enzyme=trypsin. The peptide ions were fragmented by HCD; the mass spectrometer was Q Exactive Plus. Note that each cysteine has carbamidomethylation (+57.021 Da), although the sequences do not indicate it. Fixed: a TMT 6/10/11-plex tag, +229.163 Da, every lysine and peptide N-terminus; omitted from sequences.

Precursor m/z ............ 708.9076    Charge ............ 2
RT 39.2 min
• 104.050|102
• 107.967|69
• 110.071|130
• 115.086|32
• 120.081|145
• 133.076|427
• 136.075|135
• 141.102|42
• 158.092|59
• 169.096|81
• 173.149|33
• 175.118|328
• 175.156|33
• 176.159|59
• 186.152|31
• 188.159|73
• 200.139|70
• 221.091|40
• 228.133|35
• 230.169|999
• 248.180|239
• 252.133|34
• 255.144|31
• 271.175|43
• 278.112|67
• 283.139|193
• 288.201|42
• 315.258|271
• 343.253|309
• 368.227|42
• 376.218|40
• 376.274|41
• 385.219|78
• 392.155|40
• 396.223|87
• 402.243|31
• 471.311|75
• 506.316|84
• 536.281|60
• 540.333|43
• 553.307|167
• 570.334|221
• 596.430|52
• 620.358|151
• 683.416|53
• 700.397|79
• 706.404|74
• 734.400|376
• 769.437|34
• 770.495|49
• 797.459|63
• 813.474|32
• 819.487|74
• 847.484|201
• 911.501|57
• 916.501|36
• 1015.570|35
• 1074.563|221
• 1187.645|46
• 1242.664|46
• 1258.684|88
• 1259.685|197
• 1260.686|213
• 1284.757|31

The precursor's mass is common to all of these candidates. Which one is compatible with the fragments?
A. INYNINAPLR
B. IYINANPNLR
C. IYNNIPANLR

C, i.e. IYNNIPANLR.

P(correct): 99%
Labelled peaks: 230.169 intact tag | 734.400 b4 | 175.118 y1 | 343.253 b1 | 315.258 a1 | 570.334 y5 | 1074.563 y9 | 847.484 b5 | 283.139 PAN internal | 553.307 y5-NH3 | 620.358 b3 | 136.075 immonium Y | 396.223 NIPA internal | 506.316 b2 | 169.096 PA internal | 700.397 parent-NH3++ | 385.219 y3-NH3 | 819.487 a5 | 706.404 a4 | 200.139 NI-CO internal | 278.112 YN internal | 797.459 y7 | 158.092 y1-NH3 | 911.501 y8 | 683.416 y6 | 271.175 y2-NH3 | 141.102 PA-CO internal | 288.201 y2 | 392.155 YNN internal | 1015.570 b7 | 228.133 NI internal | 402.243 y3